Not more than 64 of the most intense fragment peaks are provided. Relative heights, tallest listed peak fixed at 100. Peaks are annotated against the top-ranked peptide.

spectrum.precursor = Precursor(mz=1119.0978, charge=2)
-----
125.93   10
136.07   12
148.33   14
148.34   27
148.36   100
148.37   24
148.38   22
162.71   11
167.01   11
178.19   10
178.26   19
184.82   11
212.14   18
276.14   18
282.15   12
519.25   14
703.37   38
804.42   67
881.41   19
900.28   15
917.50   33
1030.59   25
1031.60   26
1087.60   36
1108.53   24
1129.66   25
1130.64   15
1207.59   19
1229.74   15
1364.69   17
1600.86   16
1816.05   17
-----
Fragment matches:
mz,ion
703.37,y8
804.42,y9 +T
917.50,y10 +I
1030.59,y11 +L
1129.66,y12 +V
1600.86,y16
276.14,b2 +M(+15.99)K
881.41,b7
1108.53,b9 +QV
1207.59,b10 +V
212.14,b2-CH4SO
Possible peptides:
- M(+15.99)KFTLEDQVVLITGGSQGLGK, 90%
Elemental formula: C98H165N25O32S | Calculated monoisotopic mass: 2236.1773 Da | Mass error: +1.7 ppm | Intensity explained: 41% | Neutral mass: 2236.181 Da

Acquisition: Recorded for this sample: organism: Saccharomyces cerevisiae. enzyme=trypsin. Fragmentation | HCD.